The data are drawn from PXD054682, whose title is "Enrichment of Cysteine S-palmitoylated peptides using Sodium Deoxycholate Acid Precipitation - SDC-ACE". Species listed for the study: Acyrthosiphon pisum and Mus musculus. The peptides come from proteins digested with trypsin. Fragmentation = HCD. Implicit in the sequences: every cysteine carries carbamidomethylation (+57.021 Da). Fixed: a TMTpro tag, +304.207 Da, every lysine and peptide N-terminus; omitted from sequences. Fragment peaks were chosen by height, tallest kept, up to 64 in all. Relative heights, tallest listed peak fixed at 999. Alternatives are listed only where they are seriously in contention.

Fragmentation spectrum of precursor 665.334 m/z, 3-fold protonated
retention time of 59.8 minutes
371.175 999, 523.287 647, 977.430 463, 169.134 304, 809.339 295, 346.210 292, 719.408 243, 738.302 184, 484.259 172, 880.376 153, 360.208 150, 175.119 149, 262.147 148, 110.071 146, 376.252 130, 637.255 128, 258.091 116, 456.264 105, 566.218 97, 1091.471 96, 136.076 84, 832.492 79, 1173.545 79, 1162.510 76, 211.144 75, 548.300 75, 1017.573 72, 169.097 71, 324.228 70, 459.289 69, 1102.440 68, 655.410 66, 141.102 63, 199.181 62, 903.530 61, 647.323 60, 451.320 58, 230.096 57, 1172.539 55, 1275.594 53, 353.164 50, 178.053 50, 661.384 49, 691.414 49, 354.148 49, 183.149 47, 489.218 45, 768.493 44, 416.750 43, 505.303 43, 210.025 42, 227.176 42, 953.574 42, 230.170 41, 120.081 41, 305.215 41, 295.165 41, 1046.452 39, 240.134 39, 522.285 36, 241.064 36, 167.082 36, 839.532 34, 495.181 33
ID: AM[+15.9949]PVLANPAATAACCR [very high]
Mods: oxidation on M2; Elemental formula: C76[13C]7H141N23[15N]2O25S3; Theoretical neutral mass: 1992.9868 Da; Intensity explained: 48%; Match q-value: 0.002; Protein match: N-acyl-aromatic-L-amino acid amidohydrolase (carboxylate-forming) (Acy3, Q91XE4); Residues: 48-63; Taxon: Mus musculus
Labelled peaks:
371.175 999 = ?, 523.287 647 = b2, 977.430 463 = y9, 169.134 304 = ?, 809.339 295 = y7, 346.210 292 = ?, 719.408 243 = b4, 738.302 184 = y6, 484.259 172 = ?, 880.376 153 = y8, 360.208 150 = ?, 175.119 149 = y1, 262.147 148 = ?, 110.071 146 = ?, 376.252 130 = b1, 637.255 128 = y5, 258.091 116 = ?, 456.264 105 = ?, 566.218 97 = y4, 1091.471 96 = y10, 136.076 84 = ?, 832.492 79 = b5, 1173.545 79 = ?, 1162.510 76 = y11, 211.144 75 = ?, 548.300 75 = ?, 1017.573 72 = b7, 169.097 71 = PA internal, 324.228 70 = ?, 459.289 69 = b2-CH4SO, 1102.440 68 = ?, 655.410 66 = b4-CH4SO, 141.102 63 = PA-CO internal, 199.181 62 = ?, 903.530 61 = b6, 647.323 60 = ?, 451.320 58 = ?, 230.096 57 = ?, 1172.539 55 = ?, 1275.594 53 = y12, 353.164 50 = ?, 178.053 50 = ?, 661.384 49 = ?, 691.414 49 = a4, 354.148 49 = ?, 183.149 47 = ?, 489.218 45 = y9^2, 768.493 44 = b5-CH4SO, 416.750 43 = ?, 505.303 43 = ?, 210.025 42 = ?, 227.176 42 = ?, 953.574 42 = b7-CH4SO, 230.170 41 = ?, 120.081 41 = ?, 305.215 41 = intact tag, 295.165 41 = ?, 1046.452 39 = ?, 240.134 39 = PAA internal, 522.285 36 = ?, 241.064 36 = ?, 167.082 36 = ?, 839.532 34 = b6-CH4SO, 495.181 33 = y3